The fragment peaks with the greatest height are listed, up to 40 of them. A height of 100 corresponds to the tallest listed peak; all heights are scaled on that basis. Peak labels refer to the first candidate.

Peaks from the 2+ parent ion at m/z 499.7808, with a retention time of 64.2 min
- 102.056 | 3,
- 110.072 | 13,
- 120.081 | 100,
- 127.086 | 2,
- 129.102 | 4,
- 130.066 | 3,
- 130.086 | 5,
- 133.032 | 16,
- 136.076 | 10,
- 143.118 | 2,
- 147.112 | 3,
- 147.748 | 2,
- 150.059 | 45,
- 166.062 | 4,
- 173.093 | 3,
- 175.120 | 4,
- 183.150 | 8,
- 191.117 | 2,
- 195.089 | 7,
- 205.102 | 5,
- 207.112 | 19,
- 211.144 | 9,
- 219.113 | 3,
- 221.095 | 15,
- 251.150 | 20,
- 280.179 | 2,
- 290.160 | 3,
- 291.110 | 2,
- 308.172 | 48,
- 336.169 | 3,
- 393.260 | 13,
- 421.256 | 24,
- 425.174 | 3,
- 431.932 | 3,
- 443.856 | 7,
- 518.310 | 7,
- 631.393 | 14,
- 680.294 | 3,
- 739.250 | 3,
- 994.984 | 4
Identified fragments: 150.059 -> y1 +M, 221.095 -> y2 +A, 251.150 -> b2 +IH, 308.172 -> b3 +G, 421.256 -> b4 +I, 518.310 -> b5 +P, 631.393 -> b6 +I, 290.160 -> b3-H2O, 280.179 -> a3, 393.260 -> a4, 183.150 -> int. IP-CO, 191.117 -> int. FA-CO, 195.089 -> int. HG, 211.144 -> int. IP, 219.113 -> int. FA, 110.072 -> Imm-H, 120.081 -> Imm-F
Suggested sequence: IHGIPIFAM - high, 99%
Elemental formula: C48H75N11O10S
Precursor error: +5.1 ppm
Bond coverage: 7 of 8
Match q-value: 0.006
Protein match: Redox-sensing transcriptional repressor Rex (rex, A0AA87TDX8)
Residues: 127-135
Observed mass: 997.547 Da
Peptide ends: one end was not made by the enzyme
Residues the ladder does not order: I1-H2

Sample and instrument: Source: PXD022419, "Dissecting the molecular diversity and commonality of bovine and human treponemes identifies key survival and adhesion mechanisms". Sample details: material: cell pellet. Digest: trypsin. What were the spectra measured on? Q Exactive.